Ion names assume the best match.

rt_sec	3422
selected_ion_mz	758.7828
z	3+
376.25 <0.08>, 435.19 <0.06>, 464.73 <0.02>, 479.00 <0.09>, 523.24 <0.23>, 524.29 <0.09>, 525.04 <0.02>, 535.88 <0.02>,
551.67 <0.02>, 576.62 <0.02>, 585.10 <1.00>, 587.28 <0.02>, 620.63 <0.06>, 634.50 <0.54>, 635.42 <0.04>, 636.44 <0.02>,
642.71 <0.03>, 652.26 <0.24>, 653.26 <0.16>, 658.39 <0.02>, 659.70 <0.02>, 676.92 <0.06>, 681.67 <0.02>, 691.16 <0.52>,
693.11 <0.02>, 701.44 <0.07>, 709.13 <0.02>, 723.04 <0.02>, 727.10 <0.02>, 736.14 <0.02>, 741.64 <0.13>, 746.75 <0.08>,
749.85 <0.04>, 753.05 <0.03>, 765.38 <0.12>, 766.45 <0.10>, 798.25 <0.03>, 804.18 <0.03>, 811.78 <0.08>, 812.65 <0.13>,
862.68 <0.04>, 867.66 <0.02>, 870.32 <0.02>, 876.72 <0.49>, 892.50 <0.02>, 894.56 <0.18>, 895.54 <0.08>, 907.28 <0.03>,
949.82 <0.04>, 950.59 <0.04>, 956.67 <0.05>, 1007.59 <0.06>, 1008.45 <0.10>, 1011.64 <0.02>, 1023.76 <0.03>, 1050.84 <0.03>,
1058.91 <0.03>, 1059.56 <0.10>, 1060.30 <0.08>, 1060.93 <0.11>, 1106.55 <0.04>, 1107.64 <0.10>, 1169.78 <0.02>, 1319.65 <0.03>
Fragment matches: y(1) = 376.25; y(2) = 523.24; y(3) = 652.26; y(4) = 765.38; y(5) = 894.56; y(6) = 1007.59; y(7) = 1106.55; b(1) = 587.28; b(2) = 658.39; b(4) 2+ = 435.19; b(5) = 956.67; b(5) 2+ = 479.00; b(7) 2+ = 585.10; b(8) 2+ = 634.50; b(9) 2+ = 691.16; b(11) 2+ = 811.78; b(12) 2+ = 876.72; y(2) iso1 = 524.29; y(5) iso1 = 895.54
Best match: [+229.1629]-K[+229.1629]APNSPDVLEIEFK[+229.1629]
Chance of being right: 99%
Monoisotopic mass: 2273.3240 Da; Error: +1.1 ppm; Cleavages seen: 11 of 13; Peptide ends: one end was not made by the enzyme; Residues whose order the peaks leave open: P3-N4, P6-D7

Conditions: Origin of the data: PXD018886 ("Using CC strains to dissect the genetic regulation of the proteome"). Source organism: Mus musculus. The sample: material: liver; strain: Collaborative Cross inbred strains (mixed); mixed: 10 Collaborative Cross mice of both sexes plus pooled reference channel. Digestion of the proteins employed trypsin. Mass spectrometer: Orbitrap Fusion Lumos. Fragmentation method: CID. The fragment scans are low resolution (about ±0.5 m/z).